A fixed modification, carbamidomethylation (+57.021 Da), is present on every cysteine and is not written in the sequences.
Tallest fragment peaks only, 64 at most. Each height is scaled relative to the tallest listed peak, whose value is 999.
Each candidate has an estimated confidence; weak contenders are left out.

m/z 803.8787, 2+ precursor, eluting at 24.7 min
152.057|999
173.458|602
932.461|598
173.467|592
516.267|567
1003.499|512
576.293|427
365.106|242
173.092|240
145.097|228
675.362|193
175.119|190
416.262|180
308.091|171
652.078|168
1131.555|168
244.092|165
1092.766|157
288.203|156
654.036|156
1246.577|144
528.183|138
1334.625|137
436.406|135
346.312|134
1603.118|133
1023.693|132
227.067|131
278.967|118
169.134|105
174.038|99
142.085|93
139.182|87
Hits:
1. TATSDQAQEVCGAIR - almost certain, 99%
Elemental formula: C63H107N21O26S | Theoretical neutral mass: 1605.7417 Da | Error: +0.7 ppm | Backbone bonds with an ion: 10 of 14 | Measured neutral mass: 1605.743 Da | Order not shown by the fragments: T1-A2, T3-S4, Q8-E9, G12-A13
Peak annotations:
152.057|999 [n/a]
173.458|602 [n/a]
932.461|598 [y8]
173.467|592 [n/a]
516.267|567 [n/a]
1003.499|512 [y9]
576.293|427 [y5]
365.106|242 [n/a]
173.092|240 [b2]
145.097|228 [a2]
675.362|193 [y6]
175.119|190 [y1]
416.262|180 [y4]
308.091|171 [n/a]
652.078|168 [n/a]
1131.555|168 [y10]
244.092|165 [n/a]
1092.766|157 [n/a]
288.203|156 [y2]
654.036|156 [n/a]
1246.577|144 [y11]
528.183|138 [n/a]
1334.625|137 [n/a]
436.406|135 [n/a]
346.312|134 [n/a]
1603.118|133 [n/a]
1023.693|132 [n/a]
227.067|131 [n/a]
278.967|118 [n/a]
169.134|105 [n/a]
174.038|99 [n/a]
142.085|93 [n/a]
139.182|87 [n/a]

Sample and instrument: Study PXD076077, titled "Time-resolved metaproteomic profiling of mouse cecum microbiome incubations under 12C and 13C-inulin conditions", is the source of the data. Proteolytic enzyme: trypsin. Recorded with HCD fragmentation (instrument: Orbitrap Fusion).